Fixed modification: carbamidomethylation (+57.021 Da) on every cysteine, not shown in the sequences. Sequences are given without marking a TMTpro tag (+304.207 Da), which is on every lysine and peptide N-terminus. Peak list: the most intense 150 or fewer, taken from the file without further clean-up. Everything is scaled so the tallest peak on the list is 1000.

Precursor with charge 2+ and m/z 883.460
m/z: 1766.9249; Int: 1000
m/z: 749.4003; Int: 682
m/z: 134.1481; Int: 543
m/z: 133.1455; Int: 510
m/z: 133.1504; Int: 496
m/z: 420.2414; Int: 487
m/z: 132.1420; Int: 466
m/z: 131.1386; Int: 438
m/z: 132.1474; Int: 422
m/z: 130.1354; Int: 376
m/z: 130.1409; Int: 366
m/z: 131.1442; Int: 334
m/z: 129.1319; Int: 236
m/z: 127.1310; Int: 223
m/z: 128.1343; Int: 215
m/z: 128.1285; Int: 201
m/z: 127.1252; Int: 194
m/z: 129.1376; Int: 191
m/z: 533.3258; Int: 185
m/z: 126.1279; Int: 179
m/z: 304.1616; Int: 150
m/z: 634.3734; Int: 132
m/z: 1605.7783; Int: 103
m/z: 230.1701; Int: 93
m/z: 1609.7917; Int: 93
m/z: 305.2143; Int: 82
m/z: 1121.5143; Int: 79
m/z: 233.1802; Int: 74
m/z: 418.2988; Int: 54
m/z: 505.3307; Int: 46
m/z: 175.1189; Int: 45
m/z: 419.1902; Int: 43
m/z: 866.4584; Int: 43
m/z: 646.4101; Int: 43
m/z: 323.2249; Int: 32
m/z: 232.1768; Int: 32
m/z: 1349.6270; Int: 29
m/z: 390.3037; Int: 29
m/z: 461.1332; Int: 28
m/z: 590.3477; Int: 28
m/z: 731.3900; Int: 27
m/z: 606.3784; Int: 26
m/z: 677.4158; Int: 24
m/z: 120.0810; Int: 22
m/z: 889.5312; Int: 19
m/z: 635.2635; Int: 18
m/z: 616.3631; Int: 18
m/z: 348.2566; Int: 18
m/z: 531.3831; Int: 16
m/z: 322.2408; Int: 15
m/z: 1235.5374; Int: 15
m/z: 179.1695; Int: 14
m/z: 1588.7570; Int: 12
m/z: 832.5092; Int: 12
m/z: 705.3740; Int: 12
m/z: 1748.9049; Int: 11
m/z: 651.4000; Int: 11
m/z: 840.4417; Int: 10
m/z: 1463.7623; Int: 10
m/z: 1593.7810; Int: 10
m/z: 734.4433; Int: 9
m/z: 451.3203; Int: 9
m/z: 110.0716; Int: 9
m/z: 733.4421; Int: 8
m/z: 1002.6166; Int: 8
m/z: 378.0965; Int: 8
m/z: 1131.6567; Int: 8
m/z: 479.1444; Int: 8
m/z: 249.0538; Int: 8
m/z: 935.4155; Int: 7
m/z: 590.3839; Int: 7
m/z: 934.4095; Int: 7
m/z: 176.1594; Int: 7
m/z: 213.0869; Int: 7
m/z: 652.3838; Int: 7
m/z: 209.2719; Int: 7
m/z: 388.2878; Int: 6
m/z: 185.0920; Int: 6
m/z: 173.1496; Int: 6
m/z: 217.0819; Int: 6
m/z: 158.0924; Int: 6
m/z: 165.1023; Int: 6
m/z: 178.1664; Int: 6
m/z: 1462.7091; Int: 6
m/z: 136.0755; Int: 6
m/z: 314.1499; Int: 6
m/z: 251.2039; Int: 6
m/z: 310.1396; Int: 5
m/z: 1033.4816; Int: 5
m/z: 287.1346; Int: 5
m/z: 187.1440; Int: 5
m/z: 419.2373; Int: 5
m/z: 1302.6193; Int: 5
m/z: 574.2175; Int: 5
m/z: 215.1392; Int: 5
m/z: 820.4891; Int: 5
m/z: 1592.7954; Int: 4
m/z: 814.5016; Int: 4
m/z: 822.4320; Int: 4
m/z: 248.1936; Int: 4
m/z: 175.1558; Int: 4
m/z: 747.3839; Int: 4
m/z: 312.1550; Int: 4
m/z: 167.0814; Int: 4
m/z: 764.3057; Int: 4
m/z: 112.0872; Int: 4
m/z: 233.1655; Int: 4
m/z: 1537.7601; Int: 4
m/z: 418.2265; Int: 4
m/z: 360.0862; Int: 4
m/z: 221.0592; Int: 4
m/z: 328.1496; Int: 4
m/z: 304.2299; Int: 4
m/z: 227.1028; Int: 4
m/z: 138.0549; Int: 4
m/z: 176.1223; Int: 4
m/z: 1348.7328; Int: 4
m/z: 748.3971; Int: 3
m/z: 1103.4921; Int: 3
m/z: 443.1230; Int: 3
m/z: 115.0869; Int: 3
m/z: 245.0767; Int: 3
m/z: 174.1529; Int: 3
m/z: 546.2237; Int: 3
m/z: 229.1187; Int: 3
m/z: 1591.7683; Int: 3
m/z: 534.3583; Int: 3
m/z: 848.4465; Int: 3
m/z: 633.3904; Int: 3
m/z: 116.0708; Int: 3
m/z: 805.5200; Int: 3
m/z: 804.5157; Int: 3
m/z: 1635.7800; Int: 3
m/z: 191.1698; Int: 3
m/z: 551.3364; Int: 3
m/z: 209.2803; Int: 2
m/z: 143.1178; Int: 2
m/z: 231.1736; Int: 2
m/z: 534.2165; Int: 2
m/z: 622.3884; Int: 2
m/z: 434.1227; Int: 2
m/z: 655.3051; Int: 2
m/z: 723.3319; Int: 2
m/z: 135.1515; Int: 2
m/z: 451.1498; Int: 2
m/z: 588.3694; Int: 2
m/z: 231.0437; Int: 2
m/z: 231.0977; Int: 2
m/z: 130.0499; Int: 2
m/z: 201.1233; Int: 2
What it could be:
  ILDSVGIETDDER (prob. 0.90)
PTMs: only the fixed ones; Calculated monoisotopic mass: 1764.9066 Da; Intensity explained: 62%; Backbone bonds with an ion: 12 of 12; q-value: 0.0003; Taxon: Python bivittatus; Precursor neutral mass: 1764.905 Da; Stretches of unproven order: none
Peak annotations: 112.0872 -> immonium R-17, 126.1279 -> reporter ion, 127.1252 -> reporter ion, 127.1310 -> reporter ion, 128.1285 -> reporter ion, 128.1343 -> reporter ion, 129.1319 -> reporter ion, 129.1376 -> reporter ion, 130.1354 -> reporter ion, 130.1409 -> reporter ion, 131.1386 -> reporter ion, 131.1442 -> reporter ion, 132.1420 -> reporter ion, 132.1474 -> reporter ion, 133.1455 -> reporter ion, 133.1504 -> reporter ion, 134.1481 -> reporter ion, 135.1515 -> reporter ion, 158.0924 -> y1-17, 175.1189 -> y1, 176.1223 -> y1 13C, 287.1346 -> y2-17, 304.1616 -> y2, 305.2143 -> whole tag, 390.3037 -> a1, 418.2988 -> b1, 419.1902 -> y3, 531.3831 -> b2, 534.2165 -> y4, 635.2635 -> y5, 646.4101 -> b3, 733.4421 -> b4, 764.3057 -> y6, 804.5157 -> a5, 805.5200 -> a5 13C, 814.5016 -> b5-18, 832.5092 -> b5, 889.5312 -> b6, 934.4095 -> y8, 935.4155 -> y8 13C, 1002.6166 -> b7, 1033.4816 -> y9, 1103.4921 -> y10-17, 1131.6567 -> b8, 1235.5374 -> y11

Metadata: Sampled organism(s): Python bivittatus. The sample: material: heart ventricle tissue; mixed: pooled feeding timepoints (TMT multiplex). Proteins were digested with trypsin. The data come from Q Exactive HF-X. Fragments with a clear isotope pattern were recalculated as singly charged ions.